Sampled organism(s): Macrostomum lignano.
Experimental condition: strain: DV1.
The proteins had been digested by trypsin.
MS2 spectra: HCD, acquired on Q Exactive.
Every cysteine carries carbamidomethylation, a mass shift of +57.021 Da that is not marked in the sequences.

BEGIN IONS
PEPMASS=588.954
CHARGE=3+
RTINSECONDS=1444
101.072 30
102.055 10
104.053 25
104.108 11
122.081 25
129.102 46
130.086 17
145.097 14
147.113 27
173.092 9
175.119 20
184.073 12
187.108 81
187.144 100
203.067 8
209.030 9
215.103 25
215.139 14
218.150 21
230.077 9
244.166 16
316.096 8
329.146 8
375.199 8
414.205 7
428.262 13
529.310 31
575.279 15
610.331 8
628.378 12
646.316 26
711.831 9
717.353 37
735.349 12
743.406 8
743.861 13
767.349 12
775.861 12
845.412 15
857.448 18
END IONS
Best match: TLQEEM[Oxidation]ARQDESLAK (uncertain, 45%); else TLQEEM[Oxidation]ARQDESIAK (uncertain, 45%)
Precursor neutral mass: 1763.840 Da
Peaks accounted for for the first candidate: [(101.072, "Imm-Q"), (102.055, "Imm-E"), (104.053, "Imm-M"), (129.102, "y1-H2O"), (130.086, "y1-NH3"), (147.113, "y1"), (187.144, "a2"), (215.139, "b2"), (218.150, "y2"), (711.831, "y12++"), (743.861, "y13-CH4SO++"), (767.349, "y13-NH3++"), (775.861, "y13++")]